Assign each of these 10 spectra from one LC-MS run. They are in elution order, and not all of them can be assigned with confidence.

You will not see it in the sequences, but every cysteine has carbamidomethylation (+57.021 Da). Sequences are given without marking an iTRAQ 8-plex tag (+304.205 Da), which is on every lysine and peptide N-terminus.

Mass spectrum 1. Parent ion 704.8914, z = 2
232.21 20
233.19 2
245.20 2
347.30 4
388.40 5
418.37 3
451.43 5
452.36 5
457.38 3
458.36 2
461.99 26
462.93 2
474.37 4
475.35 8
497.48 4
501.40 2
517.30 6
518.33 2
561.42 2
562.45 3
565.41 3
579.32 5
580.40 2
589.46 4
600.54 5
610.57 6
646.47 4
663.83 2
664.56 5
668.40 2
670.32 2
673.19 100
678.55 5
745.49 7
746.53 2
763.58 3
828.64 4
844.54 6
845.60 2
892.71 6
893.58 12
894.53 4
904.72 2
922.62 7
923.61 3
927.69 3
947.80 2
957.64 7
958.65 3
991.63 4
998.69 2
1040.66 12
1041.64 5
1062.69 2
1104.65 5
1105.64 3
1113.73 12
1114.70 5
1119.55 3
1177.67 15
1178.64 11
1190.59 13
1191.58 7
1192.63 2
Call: M(ox)LVVEVAN(deam)GR - almost certain
Mods: oxidation on M1 and deamidation on N8 | Formula: C53[13C]7H105N16[15N]O19S | Mass error: -1.1 ppm
Peak labels:
232.21 20 y(2)
233.19 2 n/a
245.20 2 n/a
347.30 4 y(3)
388.40 5 n/a
418.37 3 y(4)
451.43 5 n/a
452.36 5 b(1)
457.38 3 n/a
458.36 2 n/a
461.99 26 n/a
462.93 2 n/a
474.37 4 n/a
475.35 8 n/a
497.48 4 n/a
501.40 2 n/a
517.30 6 y(5)
518.33 2 y(5) isotope
561.42 2 n/a
562.45 3 n/a
565.41 3 b(2)
579.32 5 n/a
580.40 2 n/a
589.46 4 n/a
600.54 5 n/a
610.57 6 n/a
646.47 4 n/a
663.83 2 n/a
664.56 5 b(3)
668.40 2 n/a
670.32 2 n/a
673.19 100 n/a
678.55 5 n/a
745.49 7 n/a
746.53 2 n/a
763.58 3 b(4)
828.64 4 n/a
844.54 6 y(8)
845.60 2 y(8) isotope
892.71 6 b(5)
893.58 12 n/a
894.53 4 n/a
904.72 2 n/a
922.62 7 n/a
923.61 3 n/a
927.69 3 n/a
947.80 2 n/a
957.64 7 y(9)
958.65 3 y(9) isotope
991.63 4 b(6)
998.69 2 n/a
1040.66 12 n/a
1041.64 5 n/a
1062.69 2 b(7)
1104.65 5 n/a
1105.64 3 n/a
1113.73 12 n/a
1114.70 5 n/a
1119.55 3 n/a
1177.67 15 b(8)
1178.64 11 b(8) isotope
1190.59 13 n/a
1191.58 7 n/a
1192.63 2 n/a

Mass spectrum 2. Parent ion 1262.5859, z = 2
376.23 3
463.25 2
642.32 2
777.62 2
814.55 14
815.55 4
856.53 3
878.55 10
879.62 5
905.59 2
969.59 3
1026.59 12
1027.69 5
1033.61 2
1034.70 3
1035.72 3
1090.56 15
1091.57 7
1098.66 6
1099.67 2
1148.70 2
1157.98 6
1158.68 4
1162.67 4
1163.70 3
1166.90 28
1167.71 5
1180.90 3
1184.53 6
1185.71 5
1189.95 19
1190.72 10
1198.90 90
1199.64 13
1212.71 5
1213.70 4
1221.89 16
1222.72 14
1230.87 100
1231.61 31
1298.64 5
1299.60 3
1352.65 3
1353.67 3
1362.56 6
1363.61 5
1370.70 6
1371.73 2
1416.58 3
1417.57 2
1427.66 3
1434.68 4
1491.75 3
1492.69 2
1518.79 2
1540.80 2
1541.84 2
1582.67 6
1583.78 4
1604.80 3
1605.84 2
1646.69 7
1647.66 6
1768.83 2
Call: ASMM(diox)YLENGTPDTAAM(ox)ALER - less likely; else ASM(diox)MYLENGTPDTAAM(ox)ALER - less likely
Peak labels (best match):
376.23 3 b(1)
463.25 2 b(2)
642.32 2 n/a
777.62 2 y(7)
814.55 14 n/a
815.55 4 n/a
856.53 3 n/a
878.55 10 y(8)
879.62 5 y(8) isotope
905.59 2 n/a
969.59 3 n/a
1026.59 12 n/a
1027.69 5 n/a
1033.61 2 b(6)
1034.70 3 n/a
1035.72 3 n/a
1090.56 15 y(10)
1091.57 7 y(10) isotope
1098.66 6 n/a
1099.67 2 n/a
1148.70 2 n/a
1157.98 6 n/a
1158.68 4 n/a
1162.67 4 b(7)
1163.70 3 b(7) isotope
1166.90 28 n/a
1167.71 5 n/a
1180.90 3 n/a
1184.53 6 n/a
1185.71 5 n/a
1189.95 19 n/a
1190.72 10 n/a
1198.90 90 n/a
1199.64 13 n/a
1212.71 5 n/a
1213.70 4 n/a
1221.89 16 n/a
1222.72 14 n/a
1230.87 100 n/a
1231.61 31 y(12)-NH3
1298.64 5 n/a
1299.60 3 n/a
1352.65 3 n/a
1353.67 3 n/a
1362.56 6 y(13)
1363.61 5 y(13) isotope
1370.70 6 n/a
1371.73 2 n/a
1416.58 3 b(10)-H2O
1417.57 2 n/a
1427.66 3 n/a
1434.68 4 b(10)
1491.75 3 y(14)
1492.69 2 y(14) isotope
1518.79 2 n/a
1540.80 2 n/a
1541.84 2 n/a
1582.67 6 n/a
1583.78 4 n/a
1604.80 3 y(15)
1605.84 2 y(15) isotope
1646.69 7 b(12)
1647.66 6 b(12) isotope
1768.83 2 n/a

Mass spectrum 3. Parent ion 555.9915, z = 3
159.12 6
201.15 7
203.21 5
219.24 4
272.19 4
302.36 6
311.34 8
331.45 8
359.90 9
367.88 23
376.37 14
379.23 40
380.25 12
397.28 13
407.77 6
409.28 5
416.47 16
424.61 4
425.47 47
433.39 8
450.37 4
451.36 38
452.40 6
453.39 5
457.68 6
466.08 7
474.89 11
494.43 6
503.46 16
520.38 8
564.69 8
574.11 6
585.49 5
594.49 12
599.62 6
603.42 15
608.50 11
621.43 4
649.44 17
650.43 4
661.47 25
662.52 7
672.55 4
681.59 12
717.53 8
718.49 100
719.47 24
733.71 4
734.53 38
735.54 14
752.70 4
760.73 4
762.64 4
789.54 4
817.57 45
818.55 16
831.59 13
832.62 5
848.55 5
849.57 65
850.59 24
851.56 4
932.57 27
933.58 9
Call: AGDLGVDLT(-h2o)SK - about even; else AGDLGVDLTS(-h2o)K - about even
Peak labels (best match):
159.12 6 n/a
201.15 7 n/a
203.21 5 n/a
219.24 4 n/a
272.19 4 n/a
302.36 6 n/a
311.34 8 y(3)++
331.45 8 b(4)++
359.90 9 b(5)++
367.88 23 y(4)++
376.37 14 b(1)
379.23 40 n/a
380.25 12 n/a
397.28 13 n/a
407.77 6 n/a
409.28 5 b(6)++
416.47 16 y(5)-H2O++
424.61 4 n/a
425.47 47 y(5)++
433.39 8 n/a
450.37 4 n/a
451.36 38 y(1)
452.40 6 y(1) isotope
453.39 5 n/a
457.68 6 n/a
466.08 7 n/a
474.89 11 y(6)++
494.43 6 n/a
503.46 16 y(7)++
520.38 8 a(3) or y(2)-H2O
564.69 8 n/a
574.11 6 n/a
585.49 5 n/a
594.49 12 n/a
599.62 6 n/a
603.42 15 y(3)-H2O
608.50 11 b(10)++ or y(9)-H2O++
621.43 4 y(3)
649.44 17 n/a
650.43 4 n/a
661.47 25 b(4)
662.52 7 b(4) isotope
672.55 4 n/a
681.59 12 n/a
717.53 8 y(4)-NH3
718.49 100 b(5)
719.47 24 b(5) isotope
733.71 4 n/a
734.53 38 y(4)
735.54 14 y(4) isotope
752.70 4 n/a
760.73 4 n/a
762.64 4 n/a
789.54 4 n/a
817.57 45 b(6)
818.55 16 b(6) isotope
831.59 13 y(5)-H2O
832.62 5 y(5)-H2O isotope
848.55 5 n/a
849.57 65 y(5)
850.59 24 y(5) isotope
851.56 4 n/a
932.57 27 b(7)
933.58 9 b(7) isotope

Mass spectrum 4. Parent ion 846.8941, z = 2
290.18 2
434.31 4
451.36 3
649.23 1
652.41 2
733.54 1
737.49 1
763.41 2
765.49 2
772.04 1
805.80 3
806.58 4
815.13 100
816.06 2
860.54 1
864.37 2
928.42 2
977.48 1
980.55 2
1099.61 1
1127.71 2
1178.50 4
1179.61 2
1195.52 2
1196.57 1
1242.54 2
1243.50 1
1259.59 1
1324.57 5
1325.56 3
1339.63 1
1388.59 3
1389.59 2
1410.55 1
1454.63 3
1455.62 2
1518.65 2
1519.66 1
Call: EW(diox)LTNFM(ox)EDR - about even
Peak labels:
290.18 2 y(2)
434.31 4 b(1)
451.36 3 n/a
649.23 1 n/a
652.41 2 b(2)
733.54 1 n/a
737.49 1 a(3)
763.41 2 n/a
765.49 2 b(3)
772.04 1 n/a
805.80 3 n/a
806.58 4 n/a
815.13 100 n/a
816.06 2 n/a
860.54 1 n/a
864.37 2 n/a
928.42 2 n/a
977.48 1 n/a
980.55 2 b(5)
1099.61 1 n/a
1127.71 2 b(6)
1178.50 4 n/a
1179.61 2 n/a
1195.52 2 n/a
1196.57 1 n/a
1242.54 2 y(9)-NH3
1243.50 1 y(9)-NH3 isotope
1259.59 1 n/a
1324.57 5 n/a
1325.56 3 n/a
1339.63 1 n/a
1388.59 3 n/a
1389.59 2 n/a
1410.55 1 n/a
1454.63 3 n/a
1455.62 2 n/a
1518.65 2 b(9)
1519.66 1 b(9) isotope

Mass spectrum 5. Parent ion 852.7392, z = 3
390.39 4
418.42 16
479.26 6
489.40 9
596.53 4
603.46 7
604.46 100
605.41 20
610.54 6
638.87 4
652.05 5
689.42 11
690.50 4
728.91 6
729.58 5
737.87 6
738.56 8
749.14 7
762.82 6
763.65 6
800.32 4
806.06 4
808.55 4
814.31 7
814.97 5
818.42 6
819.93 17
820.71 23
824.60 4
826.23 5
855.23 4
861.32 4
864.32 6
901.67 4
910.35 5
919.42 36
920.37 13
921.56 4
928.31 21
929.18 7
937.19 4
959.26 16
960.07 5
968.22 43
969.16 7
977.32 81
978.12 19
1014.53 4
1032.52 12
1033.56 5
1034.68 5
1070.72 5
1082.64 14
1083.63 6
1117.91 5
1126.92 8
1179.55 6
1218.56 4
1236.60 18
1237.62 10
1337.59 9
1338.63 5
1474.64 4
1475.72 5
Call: IADPEHDHTGFLTEY(ph)VATR - almost certain
Mods: phosphorylation on Y15 | Formula: C103[13C]7H167N29[15N]O38P | Mass error: -1.7 ppm
Peak labels:
390.39 4 a(1)
418.42 16 b(1)
479.26 6 n/a
489.40 9 b(2)
596.53 4 n/a
603.46 7 n/a
604.46 100 b(3)
605.41 20 b(3) isotope
610.54 6 n/a
638.87 4 n/a
652.05 5 n/a
689.42 11 y(5) or b(10)++
690.50 4 n/a
728.91 6 y(12)-H2O++
729.58 5 n/a
737.87 6 y(12)++
738.56 8 n/a
749.14 7 n/a
762.82 6 n/a
763.65 6 n/a
800.32 4 y(6)-H2O
806.06 4 n/a
808.55 4 n/a
814.31 7 n/a
814.97 5 n/a
818.42 6 y(6)
819.93 17 n/a
820.71 23 n/a
824.60 4 n/a
826.23 5 n/a
855.23 4 n/a
861.32 4 n/a
864.32 6 n/a
901.67 4 n/a
910.35 5 n/a
919.42 36 y(7)
920.37 13 y(7) isotope
921.56 4 n/a
928.31 21 y(15)++
929.18 7 n/a
937.19 4 n/a
959.26 16 n/a
960.07 5 n/a
968.22 43 y(16)-H2O++
969.16 7 n/a
977.32 81 y(16)++
978.12 19 n/a
1014.53 4 y(8)-H2O
1032.52 12 y(8)
1033.56 5 y(8) isotope
1034.68 5 n/a
1070.72 5 n/a
1082.64 14 b(7)
1083.63 6 b(7) isotope
1117.91 5 n/a
1126.92 8 n/a
1179.55 6 y(9)
1218.56 4 y(10)-H2O
1236.60 18 y(10)
1237.62 10 y(10) isotope
1337.59 9 y(11)
1338.63 5 y(11) isotope
1474.64 4 y(12)
1475.72 5 y(12) isotope

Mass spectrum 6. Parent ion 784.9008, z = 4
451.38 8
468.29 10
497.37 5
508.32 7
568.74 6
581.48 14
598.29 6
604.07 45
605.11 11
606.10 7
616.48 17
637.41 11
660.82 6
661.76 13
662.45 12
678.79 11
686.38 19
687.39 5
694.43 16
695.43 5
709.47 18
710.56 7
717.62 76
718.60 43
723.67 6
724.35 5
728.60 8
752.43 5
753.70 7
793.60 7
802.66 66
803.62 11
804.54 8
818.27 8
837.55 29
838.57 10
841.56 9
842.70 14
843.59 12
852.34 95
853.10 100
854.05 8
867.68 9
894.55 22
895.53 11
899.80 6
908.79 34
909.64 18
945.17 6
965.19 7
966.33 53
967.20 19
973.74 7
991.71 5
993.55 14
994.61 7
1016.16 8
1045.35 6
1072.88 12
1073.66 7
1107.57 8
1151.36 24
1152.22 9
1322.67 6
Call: no peptide assigned

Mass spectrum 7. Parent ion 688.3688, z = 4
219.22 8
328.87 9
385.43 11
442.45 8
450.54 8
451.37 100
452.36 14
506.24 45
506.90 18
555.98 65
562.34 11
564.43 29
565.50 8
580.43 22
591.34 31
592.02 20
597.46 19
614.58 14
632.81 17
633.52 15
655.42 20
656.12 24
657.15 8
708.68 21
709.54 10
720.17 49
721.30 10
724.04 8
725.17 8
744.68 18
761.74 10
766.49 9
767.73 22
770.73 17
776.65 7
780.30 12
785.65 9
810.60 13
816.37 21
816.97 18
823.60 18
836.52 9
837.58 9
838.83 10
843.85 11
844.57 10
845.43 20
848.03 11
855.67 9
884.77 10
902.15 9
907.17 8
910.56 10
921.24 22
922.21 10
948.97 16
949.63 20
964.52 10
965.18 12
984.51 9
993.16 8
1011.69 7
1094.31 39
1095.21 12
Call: HVDLLEVAQETD(-h2o)GFSGSDLK - about even; else HVDLLEVAQET(-h2o)DGFSGSDLK - about even
Peak labels (best match):
219.22 8 n/a
328.87 9 b(3)++
385.43 11 b(4)++
442.45 8 b(1)
450.54 8 n/a
451.37 100 y(1)
452.36 14 y(1) isotope
506.24 45 b(6)++
506.90 18 n/a
555.98 65 b(7)++
562.34 11 n/a
564.43 29 y(2)
565.50 8 y(2) isotope
580.43 22 n/a
591.34 31 b(8)++
592.02 20 n/a
597.46 19 n/a
614.58 14 n/a
632.81 17 n/a
633.52 15 n/a
655.42 20 b(9)++
656.12 24 n/a
657.15 8 n/a
708.68 21 n/a
709.54 10 n/a
720.17 49 b(10)++
721.30 10 n/a
724.04 8 n/a
725.17 8 n/a
744.68 18 n/a
761.74 10 n/a
766.49 9 y(4)
767.73 22 n/a
770.73 17 b(11)++
776.65 7 y(12)-H2O++
780.30 12 n/a
785.65 9 y(12)++
810.60 13 n/a
816.37 21 n/a
816.97 18 n/a
823.60 18 y(5)
836.52 9 n/a
837.58 9 n/a
838.83 10 n/a
843.85 11 n/a
844.57 10 n/a
845.43 20 n/a
848.03 11 n/a
855.67 9 n/a
884.77 10 n/a
902.15 9 n/a
907.17 8 n/a
910.56 10 y(6)
921.24 22 b(14)++
922.21 10 n/a
948.97 16 n/a
949.63 20 n/a
964.52 10 b(15)++
965.18 12 n/a
984.51 9 n/a
993.16 8 b(16)++
1011.69 7 b(6)
1094.31 39 b(18)++
1095.21 12 n/a

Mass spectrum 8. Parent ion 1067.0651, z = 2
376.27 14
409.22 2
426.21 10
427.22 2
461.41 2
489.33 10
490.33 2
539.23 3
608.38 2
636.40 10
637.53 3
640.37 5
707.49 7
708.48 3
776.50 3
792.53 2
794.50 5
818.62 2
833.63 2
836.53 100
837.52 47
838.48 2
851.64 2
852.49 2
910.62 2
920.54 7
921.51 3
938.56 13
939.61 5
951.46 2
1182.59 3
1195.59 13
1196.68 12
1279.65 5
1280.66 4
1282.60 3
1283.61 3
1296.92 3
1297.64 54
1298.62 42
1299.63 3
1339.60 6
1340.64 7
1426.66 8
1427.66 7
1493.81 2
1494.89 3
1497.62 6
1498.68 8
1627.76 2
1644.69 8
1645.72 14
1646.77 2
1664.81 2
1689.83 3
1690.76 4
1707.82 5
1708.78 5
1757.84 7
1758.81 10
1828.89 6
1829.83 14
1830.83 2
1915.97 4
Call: AIFASGSPFDPVTLPD(-h2o)GR - highly likely
Mods: dehydration on D16 | Formula: C91[13C]7H149N24[15N]O28 | Mass error: -2.5 ppm
Peak labels:
376.27 14 b(1)
409.22 2 y(4)-NH3
426.21 10 y(4)
427.22 2 y(4) isotope
461.41 2 a(2)
489.33 10 b(2)
490.33 2 b(2) isotope
539.23 3 y(5)
608.38 2 a(3)
636.40 10 b(3)
637.53 3 b(3) isotope
640.37 5 y(6)
707.49 7 b(4)
708.48 3 b(4) isotope
776.50 3 b(5)-H2O
792.53 2 n/a
794.50 5 b(5)
818.62 2 n/a
833.63 2 n/a
836.53 100 y(8)
837.52 47 y(8) isotope
838.48 2 n/a
851.64 2 b(6)
852.49 2 n/a
910.62 2 a(7)
920.54 7 b(7)-H2O
921.51 3 n/a
938.56 13 b(7)
939.61 5 b(7) isotope
951.46 2 y(9)
1182.59 3 b(9)
1195.59 13 y(11)
1196.68 12 y(11) isotope
1279.65 5 b(10)-H2O
1280.66 4 n/a
1282.60 3 y(12)
1283.61 3 y(12) isotope
1296.92 3 n/a
1297.64 54 b(10)
1298.62 42 b(10) isotope
1299.63 3 n/a
1339.60 6 y(13)
1340.64 7 n/a
1426.66 8 y(14)
1427.66 7 y(14) isotope
1493.81 2 b(12)
1494.89 3 b(12) isotope
1497.62 6 y(15)
1498.68 8 n/a
1627.76 2 y(16)-NH3
1644.69 8 y(16)
1645.72 14 n/a
1646.77 2 n/a
1664.81 2 n/a
1689.83 3 b(14)-H2O
1690.76 4 n/a
1707.82 5 b(14)
1708.78 5 b(14) isotope
1757.84 7 y(17)
1758.81 10 n/a
1828.89 6 n/a
1829.83 14 n/a
1830.83 2 n/a
1915.97 4 n/a

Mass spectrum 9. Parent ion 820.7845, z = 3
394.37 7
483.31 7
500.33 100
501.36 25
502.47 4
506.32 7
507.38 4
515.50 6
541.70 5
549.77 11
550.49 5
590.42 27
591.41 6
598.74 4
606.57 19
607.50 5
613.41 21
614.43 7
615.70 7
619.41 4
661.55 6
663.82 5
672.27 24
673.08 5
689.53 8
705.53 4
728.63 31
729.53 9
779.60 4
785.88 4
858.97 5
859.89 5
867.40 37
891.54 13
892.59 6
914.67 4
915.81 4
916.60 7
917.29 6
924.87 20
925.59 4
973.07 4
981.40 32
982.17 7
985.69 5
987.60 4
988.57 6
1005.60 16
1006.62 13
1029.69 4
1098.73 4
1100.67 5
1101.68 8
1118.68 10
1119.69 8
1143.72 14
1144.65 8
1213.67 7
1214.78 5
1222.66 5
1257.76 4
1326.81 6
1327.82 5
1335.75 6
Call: GLDVP(ox)QVSLIINYDLPNNR - less likely
Peak labels:
394.37 7 n/a
483.31 7 y(4)-NH3
500.33 100 y(4)
501.36 25 y(4) isotope
502.47 4 n/a
506.32 7 n/a
507.38 4 n/a
515.50 6 n/a
541.70 5 n/a
549.77 11 n/a
550.49 5 n/a
590.42 27 b(3)
591.41 6 b(3) isotope
598.74 4 n/a
606.57 19 b(9)-H2O++
607.50 5 n/a
613.41 21 y(5)
614.43 7 y(5) isotope
615.70 7 n/a
619.41 4 n/a
661.55 6 a(4)
663.82 5 n/a
672.27 24 b(10)++
673.08 5 n/a
689.53 8 b(4)
705.53 4 n/a
728.63 31 b(11)++
729.53 9 n/a
779.60 4 n/a
785.88 4 n/a
858.97 5 n/a
859.89 5 n/a
867.40 37 b(13)++
891.54 13 y(7)
892.59 6 y(7) isotope
914.67 4 n/a
915.81 4 n/a
916.60 7 n/a
917.29 6 n/a
924.87 20 b(14)++
925.59 4 n/a
973.07 4 n/a
981.40 32 b(15)++
982.17 7 n/a
985.69 5 n/a
987.60 4 y(8)-H2O
988.57 6 y(8)-NH3
1005.60 16 y(8)
1006.62 13 y(8) isotope
1029.69 4 n/a
1098.73 4 b(8)-H2O
1100.67 5 y(9)-H2O
1101.68 8 y(9)-NH3
1118.68 10 y(9)
1119.69 8 y(9) isotope
1143.72 14 b(18)++
1144.65 8 n/a
1213.67 7 n/a
1214.78 5 n/a
1222.66 5 n/a
1257.76 4 n/a
1326.81 6 y(11)-H2O
1327.82 5 n/a
1335.75 6 n/a

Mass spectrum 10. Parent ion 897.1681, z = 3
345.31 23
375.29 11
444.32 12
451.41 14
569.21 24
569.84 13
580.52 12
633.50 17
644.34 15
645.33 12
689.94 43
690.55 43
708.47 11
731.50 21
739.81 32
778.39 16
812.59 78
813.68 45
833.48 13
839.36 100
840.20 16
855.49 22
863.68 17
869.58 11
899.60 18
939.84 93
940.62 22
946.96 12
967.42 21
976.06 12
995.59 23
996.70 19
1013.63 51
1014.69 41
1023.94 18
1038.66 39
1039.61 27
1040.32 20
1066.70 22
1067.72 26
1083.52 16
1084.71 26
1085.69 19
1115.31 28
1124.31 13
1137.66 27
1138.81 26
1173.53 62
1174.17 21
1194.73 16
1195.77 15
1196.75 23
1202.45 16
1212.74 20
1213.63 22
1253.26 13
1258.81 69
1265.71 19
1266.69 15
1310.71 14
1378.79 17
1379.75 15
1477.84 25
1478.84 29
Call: SVDN(deam)GIFVQLVQANSPASLVGLR - highly likely
Mods: deamidation on N4 | Formula: C112[13C]7H197N32[15N]O37 | Mass error: +2.7 ppm
Peak labels:
345.31 23 y(3)
375.29 11 n/a
444.32 12 y(4)
451.41 14 n/a
569.21 24 n/a
569.84 13 n/a
580.52 12 n/a
633.50 17 n/a
644.34 15 y(6)
645.33 12 n/a
689.94 43 b(10)++
690.55 43 n/a
708.47 11 n/a
731.50 21 n/a
739.81 32 b(11)++
778.39 16 b(5)
812.59 78 y(8)
813.68 45 y(8) isotope
833.48 13 n/a
839.36 100 b(13)++
840.20 16 n/a
855.49 22 n/a
863.68 17 n/a
869.58 11 n/a
899.60 18 y(9)
939.84 93 b(15)++
940.62 22 n/a
946.96 12 n/a
967.42 21 n/a
976.06 12 n/a
995.59 23 y(10)-H2O
996.70 19 y(10)-H2O isotope
1013.63 51 y(10)
1014.69 41 y(10) isotope
1023.94 18 b(17)++
1038.66 39 b(7)
1039.61 27 b(7) isotope
1040.32 20 n/a
1066.70 22 n/a
1067.72 26 n/a
1083.52 16 n/a
1084.71 26 y(11)
1085.69 19 y(11) isotope
1115.31 28 n/a
1124.31 13 n/a
1137.66 27 b(8)
1138.81 26 n/a
1173.53 62 b(20)++
1174.17 21 n/a
1194.73 16 y(12)-H2O
1195.77 15 n/a
1196.75 23 n/a
1202.45 16 n/a
1212.74 20 y(12)
1213.63 22 n/a
1253.26 13 n/a
1258.81 69 n/a
1265.71 19 b(9)
1266.69 15 b(9) isotope
1310.71 14 n/a
1378.79 17 b(10)
1379.75 15 b(10) isotope
1477.84 25 b(11)
1478.84 29 b(11) isotope

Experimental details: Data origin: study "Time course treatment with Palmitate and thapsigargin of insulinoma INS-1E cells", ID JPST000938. Source species: Rattus rattus. The sample: material: INS-1E insulinoma cells; strain: INS-1E. Enzyme: trypsin. Instrument = LTQ Orbitrap Velos; fragmentation = CID. The fragment scans are low resolution (about ±0.5 m/z).